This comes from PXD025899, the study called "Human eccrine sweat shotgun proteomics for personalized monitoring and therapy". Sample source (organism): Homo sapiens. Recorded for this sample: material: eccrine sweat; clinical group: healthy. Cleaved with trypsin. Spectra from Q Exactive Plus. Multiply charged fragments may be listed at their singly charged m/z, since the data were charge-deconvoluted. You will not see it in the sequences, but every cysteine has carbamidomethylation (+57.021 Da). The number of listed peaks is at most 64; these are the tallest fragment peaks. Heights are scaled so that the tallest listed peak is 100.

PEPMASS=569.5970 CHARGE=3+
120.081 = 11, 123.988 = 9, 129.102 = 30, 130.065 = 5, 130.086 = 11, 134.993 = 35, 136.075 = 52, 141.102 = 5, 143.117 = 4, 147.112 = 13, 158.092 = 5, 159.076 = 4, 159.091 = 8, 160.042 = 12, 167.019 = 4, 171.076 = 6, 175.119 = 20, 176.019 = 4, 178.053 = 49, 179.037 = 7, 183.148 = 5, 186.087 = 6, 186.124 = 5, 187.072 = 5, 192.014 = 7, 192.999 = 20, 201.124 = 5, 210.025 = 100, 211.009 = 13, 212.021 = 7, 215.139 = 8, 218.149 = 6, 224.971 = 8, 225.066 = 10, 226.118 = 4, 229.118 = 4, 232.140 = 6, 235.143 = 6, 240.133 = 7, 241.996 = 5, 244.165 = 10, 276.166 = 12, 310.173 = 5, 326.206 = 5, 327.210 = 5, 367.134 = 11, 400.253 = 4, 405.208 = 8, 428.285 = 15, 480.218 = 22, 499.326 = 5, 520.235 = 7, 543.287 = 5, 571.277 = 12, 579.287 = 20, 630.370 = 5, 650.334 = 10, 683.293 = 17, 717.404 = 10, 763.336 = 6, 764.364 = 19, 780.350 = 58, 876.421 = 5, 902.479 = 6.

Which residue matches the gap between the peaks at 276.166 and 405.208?
They sit 129.042 apart, and that matches glutamate (E) (residue mass 129.043).

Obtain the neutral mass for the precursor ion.
First m/z − 1.00728, then × 3: 1705.769 Da.

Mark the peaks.
175.12 y1, 276.17 y2, 405.21 y3, 520.24 y4, 683.29 y5, 780.35 y6, 367.13 b4, 480.22 b5, 579.29 b6, 764.36 b8, 158.09 y1-NH3, 136.08 imm Y

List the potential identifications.
#1 HGGDLVANYPYDETR: 99%

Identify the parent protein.
Carboxypeptidase E (CPE, P16870), residues 248 to 262.

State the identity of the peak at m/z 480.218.
The identity of the m/z 480.218 peak is b5: the first 5 residues (HGGDL), charge 1+.

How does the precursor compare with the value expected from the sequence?
The error is -0.3 ppm relative to the theoretical m/z of 569.5971.

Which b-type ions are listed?
b4, b5, b6 and b8.